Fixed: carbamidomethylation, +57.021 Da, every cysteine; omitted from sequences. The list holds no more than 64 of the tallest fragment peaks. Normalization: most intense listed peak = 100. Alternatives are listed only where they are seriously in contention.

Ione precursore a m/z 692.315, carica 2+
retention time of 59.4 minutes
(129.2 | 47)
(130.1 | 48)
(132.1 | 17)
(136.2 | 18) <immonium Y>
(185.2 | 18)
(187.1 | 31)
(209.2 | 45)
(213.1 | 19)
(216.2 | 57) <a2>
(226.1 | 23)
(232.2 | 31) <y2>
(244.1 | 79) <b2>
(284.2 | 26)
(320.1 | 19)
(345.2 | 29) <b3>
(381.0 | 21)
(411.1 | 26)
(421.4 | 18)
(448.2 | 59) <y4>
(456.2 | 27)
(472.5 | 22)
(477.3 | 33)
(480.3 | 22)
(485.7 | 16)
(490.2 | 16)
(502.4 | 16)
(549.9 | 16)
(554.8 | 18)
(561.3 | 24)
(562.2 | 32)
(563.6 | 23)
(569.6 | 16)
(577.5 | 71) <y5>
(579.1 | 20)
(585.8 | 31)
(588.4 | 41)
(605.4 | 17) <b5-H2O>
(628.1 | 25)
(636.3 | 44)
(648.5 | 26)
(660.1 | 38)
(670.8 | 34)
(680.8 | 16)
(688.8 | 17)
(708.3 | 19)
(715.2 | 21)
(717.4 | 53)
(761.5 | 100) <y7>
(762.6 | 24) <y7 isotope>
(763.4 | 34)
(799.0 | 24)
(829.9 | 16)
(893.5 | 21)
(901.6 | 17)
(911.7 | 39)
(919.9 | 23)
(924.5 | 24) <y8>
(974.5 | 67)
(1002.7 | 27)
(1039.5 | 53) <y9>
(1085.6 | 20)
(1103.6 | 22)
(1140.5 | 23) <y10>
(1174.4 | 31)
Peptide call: GWTDYALESEGR
Probability correct: 0.99
Calculated mass: 1382.6103 Da
Intensity explained: 30%
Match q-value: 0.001

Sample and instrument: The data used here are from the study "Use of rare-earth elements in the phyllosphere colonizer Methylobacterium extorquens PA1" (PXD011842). Biological source: Methylorubrum extorquens PA1. The proteins were cleaved with trypsin. Spectra from Orbitrap Fusion, fragmentation method HCD. Fragments were measured at unit resolution, so match them within 0.5 m/z.